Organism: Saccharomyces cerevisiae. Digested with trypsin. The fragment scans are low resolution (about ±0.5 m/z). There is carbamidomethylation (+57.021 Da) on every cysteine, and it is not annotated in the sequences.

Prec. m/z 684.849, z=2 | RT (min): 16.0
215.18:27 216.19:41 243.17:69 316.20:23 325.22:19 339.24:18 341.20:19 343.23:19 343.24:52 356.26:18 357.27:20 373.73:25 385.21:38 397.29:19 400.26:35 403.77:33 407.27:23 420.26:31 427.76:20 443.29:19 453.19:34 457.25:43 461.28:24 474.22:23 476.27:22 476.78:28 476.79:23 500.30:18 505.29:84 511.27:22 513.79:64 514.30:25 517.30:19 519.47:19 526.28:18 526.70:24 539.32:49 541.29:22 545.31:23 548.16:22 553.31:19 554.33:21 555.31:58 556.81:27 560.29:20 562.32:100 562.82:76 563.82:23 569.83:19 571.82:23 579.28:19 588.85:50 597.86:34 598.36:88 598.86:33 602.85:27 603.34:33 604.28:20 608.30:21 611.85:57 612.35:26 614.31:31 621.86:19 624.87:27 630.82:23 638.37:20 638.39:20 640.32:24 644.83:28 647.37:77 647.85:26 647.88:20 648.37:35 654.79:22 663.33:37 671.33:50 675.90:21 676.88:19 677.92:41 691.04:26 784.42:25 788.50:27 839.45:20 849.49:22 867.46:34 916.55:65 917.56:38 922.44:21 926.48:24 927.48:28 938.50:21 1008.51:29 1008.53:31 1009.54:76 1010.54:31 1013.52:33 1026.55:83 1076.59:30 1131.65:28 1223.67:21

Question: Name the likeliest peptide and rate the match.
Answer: EILSGFHNAGPVAG - near certain, 99%

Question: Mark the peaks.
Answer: {"215.18": "a2", "243.17": "b2", "325.22": "y4-H2O", "343.24": "y4", "356.26": "b3", "400.26": "y5", "443.29": "b4", "453.19": "y6-H2O", "500.30": "b5", "513.79": "b10^2", "562.32": "b11^2", "647.37": "b6", "675.90": "precursor-H2O^2", "784.42": "b7", "926.48": "y10", "1008.53": "b10-H2O", "1013.52": "y11", "1026.55": "b10"}

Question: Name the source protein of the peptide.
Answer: Large ribosomal subunit protein P1B (RPP1B, P10622), residues 55 to 68.

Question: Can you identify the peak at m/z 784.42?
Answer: The annotation at m/z 784.42 is b7, which stands for the first 7 residues (EILSGFH), charge 1+.